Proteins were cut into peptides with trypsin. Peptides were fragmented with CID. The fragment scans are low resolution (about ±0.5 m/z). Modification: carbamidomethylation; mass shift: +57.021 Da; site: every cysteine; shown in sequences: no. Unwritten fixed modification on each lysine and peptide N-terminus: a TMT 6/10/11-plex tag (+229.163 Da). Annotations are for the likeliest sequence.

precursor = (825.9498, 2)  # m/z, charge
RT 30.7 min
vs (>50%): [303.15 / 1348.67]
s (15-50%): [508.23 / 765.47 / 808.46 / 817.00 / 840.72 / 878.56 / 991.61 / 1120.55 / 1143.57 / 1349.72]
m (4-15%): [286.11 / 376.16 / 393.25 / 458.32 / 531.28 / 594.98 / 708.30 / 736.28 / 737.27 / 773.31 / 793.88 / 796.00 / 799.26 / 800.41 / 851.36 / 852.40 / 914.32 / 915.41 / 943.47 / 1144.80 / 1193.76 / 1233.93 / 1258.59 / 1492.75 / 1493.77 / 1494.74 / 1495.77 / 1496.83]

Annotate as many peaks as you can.
1348.67 is b10 | 303.15 is y2 | 508.23 is b2 | 1143.57 is y10 | 1349.72 is b10+i | 1120.55 is b8 | 878.56 is b6 | 817.00 is prec-H2O^2 | 991.61 is b7 | 765.47 is b5 | 943.47 is y8 | 708.30 is b4 | 531.28 is y4 | 773.31 is y6 | 1258.59 is y11 | 286.11 is y2-NH3 | 393.25 is b1

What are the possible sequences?
YDSLGLLELDQR [0.99]

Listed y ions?
y2, y4, y6, y8, y10 and y11.